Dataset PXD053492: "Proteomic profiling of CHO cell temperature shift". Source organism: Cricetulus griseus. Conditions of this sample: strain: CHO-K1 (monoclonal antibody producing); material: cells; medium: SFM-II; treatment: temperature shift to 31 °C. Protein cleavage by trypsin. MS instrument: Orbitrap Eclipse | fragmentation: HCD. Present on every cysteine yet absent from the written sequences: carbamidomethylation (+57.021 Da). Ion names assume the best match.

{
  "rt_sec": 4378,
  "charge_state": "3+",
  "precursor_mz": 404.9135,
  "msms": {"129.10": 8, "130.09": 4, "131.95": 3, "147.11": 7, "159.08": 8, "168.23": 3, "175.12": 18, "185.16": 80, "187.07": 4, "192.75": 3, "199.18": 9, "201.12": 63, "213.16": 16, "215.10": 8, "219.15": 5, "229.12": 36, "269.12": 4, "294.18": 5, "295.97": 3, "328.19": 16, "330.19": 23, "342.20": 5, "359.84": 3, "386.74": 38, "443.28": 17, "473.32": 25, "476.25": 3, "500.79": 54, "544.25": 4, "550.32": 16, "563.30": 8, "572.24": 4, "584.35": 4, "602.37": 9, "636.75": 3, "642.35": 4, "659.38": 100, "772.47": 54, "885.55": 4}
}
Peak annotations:
* 175.12 = y1 +R
* 473.32 = y4 +GLK
* 602.37 = y5 +E
* 659.38 = y6 +G
* 330.19 = y6 2+
* 772.47 = y7 +L
* 386.74 = y7 2+
* 885.55 = y8 +L
* 443.28 = y8 2+
* 500.79 = y9 2+ +D
* 550.32 = y10 2+ +V
* 213.16 = b2 +LV
* 328.19 = b3 +D
* 584.35 = y5-H2O
* 642.35 = y6-NH3
* 185.16 = a2
* 159.08 = GE-CO internal
* 187.07 = GE internal
* 201.12 = DL-CO internal
* 215.10 = VD internal
* 229.12 = DL internal
* 342.20 = DLL internal
ID: LVDLLGEGLKR [99%]
Formula: C54H97N15O16; Monoisotopic mass: 1211.7238 Da; Precursor mass error: -4.2 ppm; Explained intensity: 88%; Bonds covered: 8 of 10; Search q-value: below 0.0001; Order taken from the database: G8-K10